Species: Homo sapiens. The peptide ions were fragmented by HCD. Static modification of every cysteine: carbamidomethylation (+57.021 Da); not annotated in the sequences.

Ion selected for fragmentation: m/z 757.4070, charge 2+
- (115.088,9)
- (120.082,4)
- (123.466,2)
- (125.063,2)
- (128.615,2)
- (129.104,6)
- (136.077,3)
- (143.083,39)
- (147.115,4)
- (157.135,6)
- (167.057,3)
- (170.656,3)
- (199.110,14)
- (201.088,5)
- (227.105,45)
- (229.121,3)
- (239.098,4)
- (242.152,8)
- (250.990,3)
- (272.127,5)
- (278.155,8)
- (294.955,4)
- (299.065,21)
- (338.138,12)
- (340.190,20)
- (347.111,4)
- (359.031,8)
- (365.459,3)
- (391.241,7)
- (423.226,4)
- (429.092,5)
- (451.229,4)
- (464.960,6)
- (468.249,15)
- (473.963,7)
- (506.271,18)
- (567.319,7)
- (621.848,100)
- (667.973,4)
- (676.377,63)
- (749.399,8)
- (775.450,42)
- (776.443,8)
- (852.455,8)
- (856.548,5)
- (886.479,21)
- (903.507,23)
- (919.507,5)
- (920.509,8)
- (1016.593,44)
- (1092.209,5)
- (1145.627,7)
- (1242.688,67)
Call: AAEPELQVGIDIMK, 0.99
Mods: none | Calculated monoisotopic mass: 1512.7858 Da | Mass error: +9.0 ppm | Explained intensity: 78% | Protein match: L-aminoadipate-semialdehyde dehydrogenase-phosphopantetheinyl transferase (AASDHPPT, Q9NRN7)
Annotated peaks:
- (115.088,9) (a2)
- (120.082,4) (?)
- (123.466,2) (?)
- (125.063,2) (?)
- (128.615,2) (?)
- (129.104,6) (y1-H2O)
- (136.077,3) (?)
- (143.083,39) (b2)
- (147.115,4) (y1)
- (157.135,6) (?)
- (167.057,3) (?)
- (170.656,3) (?)
- (199.110,14) (int(EP-CO))
- (201.088,5) (int(AE))
- (227.105,45) (int(EP))
- (229.121,3) (int(ID))
- (239.098,4) (?)
- (242.152,8) (int(LQ))
- (250.990,3) (?)
- (272.127,5) (b3)
- (278.155,8) (y2)
- (294.955,4) (?)
- (299.065,21) (?)
- (338.138,12) (?)
- (340.190,20) (int(PEL))
- (347.111,4) (?)
- (359.031,8) (?)
- (365.459,3) (?)
- (391.241,7) (y3)
- (423.226,4) (?)
- (429.092,5) (?)
- (451.229,4) (?)
- (464.960,6) (?)
- (468.249,15) (int(PELQ))
- (473.963,7) (?)
- (506.271,18) (y4)
- (567.319,7) (int(PELQV))
- (621.848,100) (y11++)
- (667.973,4) (?)
- (676.377,63) (y6)
- (749.399,8) (?)
- (775.450,42) (y7)
- (776.443,8) (?)
- (852.455,8) (?)
- (856.548,5) (?)
- (886.479,21) (y8-NH3)
- (903.507,23) (y8)
- (919.507,5) (?)
- (920.509,8) (?)
- (1016.593,44) (y9)
- (1092.209,5) (?)
- (1145.627,7) (y10)
- (1242.688,67) (y11)